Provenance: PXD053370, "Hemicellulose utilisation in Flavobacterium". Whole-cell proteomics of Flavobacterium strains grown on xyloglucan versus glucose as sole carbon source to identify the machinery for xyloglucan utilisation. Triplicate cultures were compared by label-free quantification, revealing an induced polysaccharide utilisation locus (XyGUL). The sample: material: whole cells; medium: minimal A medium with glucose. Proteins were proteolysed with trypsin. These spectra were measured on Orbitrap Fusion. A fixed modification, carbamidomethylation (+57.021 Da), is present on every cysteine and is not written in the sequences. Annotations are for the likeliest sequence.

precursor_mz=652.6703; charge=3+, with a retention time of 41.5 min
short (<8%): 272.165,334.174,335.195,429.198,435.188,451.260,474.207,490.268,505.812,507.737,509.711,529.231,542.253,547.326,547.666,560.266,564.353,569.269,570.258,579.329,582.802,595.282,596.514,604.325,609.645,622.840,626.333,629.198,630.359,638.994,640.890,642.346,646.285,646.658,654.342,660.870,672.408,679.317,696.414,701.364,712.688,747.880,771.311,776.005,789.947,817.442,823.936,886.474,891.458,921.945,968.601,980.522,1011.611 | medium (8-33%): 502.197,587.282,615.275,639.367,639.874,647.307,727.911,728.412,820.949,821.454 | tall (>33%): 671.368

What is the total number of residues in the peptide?
A total of 16 residues.

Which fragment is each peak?
451.260	y3 +LYR
564.353	y4 +L
505.812	y8(2+)
579.329	y9(2+) +M[+15.9949]
622.840	y10(2+) +S
671.368	y11(2+) +P
727.911	y12(2+) +L
820.949	y13(2+) +W
502.197	b4
615.275	b5 +L
647.307	b11(2+)
891.458	b15(2+)
547.326	y4-NH3
639.367	y11-CH4SO(2+)
587.282	a5
646.658	p-H2O(3+)
679.317	PSM[+15.9949]PLH internal
639.874	y11-CH4SO(2+) 13C
728.412	y12(2+) 13C
821.454	y13(2+) 13C

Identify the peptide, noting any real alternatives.
GEEWLPSM[+15.9949]PLHVLLYR (99%)

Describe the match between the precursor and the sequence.
Against the calculated m/z of 652.6731, the error is -4.3 ppm.

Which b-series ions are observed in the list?
b4, b5, b11 and b15.

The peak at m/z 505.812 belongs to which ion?
At m/z 505.812 the ion is y8(2+), which denotes the last 8 residues (PLHVLLYR), charge 2+.